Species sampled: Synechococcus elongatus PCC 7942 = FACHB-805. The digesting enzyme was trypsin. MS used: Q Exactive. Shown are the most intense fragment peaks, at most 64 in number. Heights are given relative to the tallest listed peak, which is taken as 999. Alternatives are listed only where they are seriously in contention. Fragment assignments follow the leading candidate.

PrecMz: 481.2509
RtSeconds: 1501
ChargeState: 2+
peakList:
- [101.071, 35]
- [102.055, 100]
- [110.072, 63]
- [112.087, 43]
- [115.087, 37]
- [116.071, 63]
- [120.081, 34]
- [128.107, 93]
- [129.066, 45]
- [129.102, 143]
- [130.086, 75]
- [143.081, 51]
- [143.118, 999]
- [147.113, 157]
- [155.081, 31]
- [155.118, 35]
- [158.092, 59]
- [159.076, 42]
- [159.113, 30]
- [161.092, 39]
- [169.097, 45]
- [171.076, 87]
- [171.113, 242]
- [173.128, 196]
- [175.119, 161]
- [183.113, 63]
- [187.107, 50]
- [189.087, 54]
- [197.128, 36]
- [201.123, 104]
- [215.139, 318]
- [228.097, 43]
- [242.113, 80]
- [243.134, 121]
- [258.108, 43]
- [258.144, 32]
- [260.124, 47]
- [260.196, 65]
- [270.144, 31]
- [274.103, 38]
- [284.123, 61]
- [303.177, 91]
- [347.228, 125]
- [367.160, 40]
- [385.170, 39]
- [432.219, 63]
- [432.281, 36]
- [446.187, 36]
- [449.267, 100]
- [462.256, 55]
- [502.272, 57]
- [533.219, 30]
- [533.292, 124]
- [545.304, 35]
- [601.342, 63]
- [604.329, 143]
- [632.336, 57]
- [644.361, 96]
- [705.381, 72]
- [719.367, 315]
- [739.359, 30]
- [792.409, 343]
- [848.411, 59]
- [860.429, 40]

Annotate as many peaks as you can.
175.119 [y(1) +R], 303.177 [y(3) +GA], 432.219 [y(4) +E], 545.304 [y(5) +I], 632.336 [y(6) +S], 719.367 [y(7) +S], 848.411 [y(8) +E], 243.134 [b(2) +LE], 158.092 [y(1)-NH3], 215.139 [a(2)], 258.108 [EGA internal], 102.055 [Imm-E], 112.087 [Imm-R-NH3]

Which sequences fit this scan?
1. LESSIEGAR | 99%

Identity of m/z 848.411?
The peak at m/z 848.411 comes from y(8), that is, the last 8 residues (ESSIEGAR), charge 1+.

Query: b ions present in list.
b2.

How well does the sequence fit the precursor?
The theoretical value, m/z 481.2511, yields a relative error of -0.4 ppm.

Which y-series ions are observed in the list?
y1, y3, y4, y5, y6, y7 and y8.